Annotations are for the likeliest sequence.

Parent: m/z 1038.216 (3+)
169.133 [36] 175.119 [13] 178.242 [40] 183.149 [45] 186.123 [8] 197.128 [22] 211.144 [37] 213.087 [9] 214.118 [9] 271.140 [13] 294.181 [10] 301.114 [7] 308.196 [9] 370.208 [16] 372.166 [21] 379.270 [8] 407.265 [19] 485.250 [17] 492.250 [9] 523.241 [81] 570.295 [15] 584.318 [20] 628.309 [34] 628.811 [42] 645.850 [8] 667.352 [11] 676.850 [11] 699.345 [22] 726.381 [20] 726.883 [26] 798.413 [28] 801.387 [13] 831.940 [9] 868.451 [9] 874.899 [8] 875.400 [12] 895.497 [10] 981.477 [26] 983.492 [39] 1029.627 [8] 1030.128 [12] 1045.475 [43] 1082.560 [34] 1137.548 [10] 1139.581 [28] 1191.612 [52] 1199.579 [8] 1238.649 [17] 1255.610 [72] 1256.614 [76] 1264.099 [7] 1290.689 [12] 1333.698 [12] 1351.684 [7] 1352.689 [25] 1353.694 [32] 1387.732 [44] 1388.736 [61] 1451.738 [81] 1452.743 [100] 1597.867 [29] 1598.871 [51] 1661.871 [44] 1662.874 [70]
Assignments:
y1 175.119
y7 801.387
y9 1045.475
y9^2 523.241
y11 1255.610
y11^2 628.309
b3 372.166
b4 485.250
b5 584.318
b6 699.345
b7 798.413
b9 983.492
b9^2 492.250
b10 1082.560
b11 1139.581
b11^2 570.295
b12 1238.649
b13 1352.689
b13^2 676.850
b14^2 726.381
y9-CH4SO 981.477
y11-CH4SO 1191.612
y12-CH4SO 1290.689
y13-CH4SO 1387.732
y15-CH4SO 1597.867
b26-H2O^2 1388.736
int. VP-CO 169.133
int. PI-CO 183.149
int. VN-CO 186.123
int. VP 197.128
int. PI 211.144
int. VN 214.118
int. GVN 271.140
int. PVP 294.181
int. PIP 308.196
int. VGVN 370.208
int. VPIP 407.265
y11^2 isotope 628.811
b14^2 isotope 726.883
y11 isotope 1256.614
b13 isotope 1353.694
y15-CH4SO isotope 1598.871
Interpretation: YAHLVDVGQVGVNVPIPVPLPM(ox)FSFTGSR (near certain)
PTMs: oxidation on M22
Molecular formula: C144H222N36O39S
Explained intensity: 72%
Bonds covered: 15 of 28
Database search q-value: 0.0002
Protein match: Methylmalonate-semialdehyde/malonate-semialdehyde dehydrogenase [acylating], mitochondrial (ALDH6A1, Q02252)
Protein positions: 460-488
Precursor neutral mass: 3111.626 Da
Order taken from the database: Y1-H3, G8-Q9, P15-V18, P19-L20, P21-M22, F23-S28

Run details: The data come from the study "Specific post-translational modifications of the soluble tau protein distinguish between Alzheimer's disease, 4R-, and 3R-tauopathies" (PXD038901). Organism(s): Homo sapiens. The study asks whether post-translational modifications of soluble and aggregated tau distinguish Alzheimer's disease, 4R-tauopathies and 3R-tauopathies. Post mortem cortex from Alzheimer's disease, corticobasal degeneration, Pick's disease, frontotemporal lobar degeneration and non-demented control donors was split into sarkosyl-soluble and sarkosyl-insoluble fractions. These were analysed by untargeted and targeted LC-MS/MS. Conditions of this sample: material: post mortem brain cortex. Enzyme used for proteolysis: trypsin. The measurements used Orbitrap Fusion Lumos as the mass spectrometer and HCD for fragmentation.